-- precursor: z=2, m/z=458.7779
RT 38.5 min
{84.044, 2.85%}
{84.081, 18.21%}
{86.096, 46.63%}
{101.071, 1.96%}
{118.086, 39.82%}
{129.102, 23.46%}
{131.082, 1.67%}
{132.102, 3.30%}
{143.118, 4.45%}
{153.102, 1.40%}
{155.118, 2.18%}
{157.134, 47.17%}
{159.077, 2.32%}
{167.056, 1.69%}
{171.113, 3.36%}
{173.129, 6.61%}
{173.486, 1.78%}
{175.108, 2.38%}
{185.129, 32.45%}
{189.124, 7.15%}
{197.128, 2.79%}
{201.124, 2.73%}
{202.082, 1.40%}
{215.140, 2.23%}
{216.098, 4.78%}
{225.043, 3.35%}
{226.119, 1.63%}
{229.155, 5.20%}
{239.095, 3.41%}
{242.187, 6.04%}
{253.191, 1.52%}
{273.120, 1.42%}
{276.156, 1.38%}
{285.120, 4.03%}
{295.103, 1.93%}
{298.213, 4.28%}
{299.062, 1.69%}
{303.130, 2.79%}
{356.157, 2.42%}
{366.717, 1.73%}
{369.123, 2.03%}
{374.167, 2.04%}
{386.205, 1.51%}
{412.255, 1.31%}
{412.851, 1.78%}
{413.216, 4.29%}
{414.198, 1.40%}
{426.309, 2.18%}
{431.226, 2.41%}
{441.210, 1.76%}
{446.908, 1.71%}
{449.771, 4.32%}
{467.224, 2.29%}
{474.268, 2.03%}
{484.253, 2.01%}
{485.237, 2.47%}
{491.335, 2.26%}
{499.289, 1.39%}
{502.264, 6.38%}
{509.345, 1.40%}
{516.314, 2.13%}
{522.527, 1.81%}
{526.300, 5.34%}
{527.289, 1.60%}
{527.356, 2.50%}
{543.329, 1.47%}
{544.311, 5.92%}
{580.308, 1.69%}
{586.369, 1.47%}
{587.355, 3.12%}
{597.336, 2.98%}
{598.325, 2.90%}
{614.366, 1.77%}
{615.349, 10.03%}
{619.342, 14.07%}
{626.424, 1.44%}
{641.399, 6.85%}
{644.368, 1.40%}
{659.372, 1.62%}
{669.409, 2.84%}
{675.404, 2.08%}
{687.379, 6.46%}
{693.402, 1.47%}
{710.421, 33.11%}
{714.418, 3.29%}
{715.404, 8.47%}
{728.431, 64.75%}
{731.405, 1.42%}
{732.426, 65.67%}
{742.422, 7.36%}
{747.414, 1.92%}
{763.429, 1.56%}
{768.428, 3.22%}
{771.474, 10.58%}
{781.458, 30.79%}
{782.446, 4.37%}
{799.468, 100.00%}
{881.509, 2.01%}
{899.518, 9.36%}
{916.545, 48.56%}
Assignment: ALLKTNSAV
Confidence: 0.99
Modifications: none
Calculated mass: 915.5389 Da
Precursor mass error: +2.5 ppm
Bond coverage: 7 of 8
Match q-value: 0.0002
Precursor neutral mass: 915.541 Da
Residues whose order the peaks leave open: A1-L2
Annotated peaks: K-NH3 immonium at 84.081; L/I immonium at 86.096; y1 at 118.086; SA-CO internal at 131.082; a2 at 157.134; SA internal at 159.077; y2-H2O at 171.113; b2 at 185.129; y2 at 189.124; NS internal at 202.082; TN internal at 216.098; LK internal at 242.187; NSA internal at 273.120; y3 at 276.156; TNS-H2O internal at 285.120; b3 at 298.213; TNS internal at 303.130; y7²⁺ at 366.717; TNSA internal at 374.167; b4 at 426.309; KTNS internal at 431.226; parent-H2O²⁺ at 449.771; b5-H2O at 509.345; b5 at 527.356; y6 at 619.342; b6 at 641.399; b7-H2O at 710.421; y7-H2O at 714.418; y7-NH3 at 715.404; b7 at 728.431; y7 at 732.426; a8 at 771.474; b8-H2O at 781.458; b8-NH3 at 782.446; b8 at 799.468; parent at 916.545

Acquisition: Biological source: Homo sapiens. The peptides were not produced by a protease digestion step. Mass spectrometer: Orbitrap Fusion.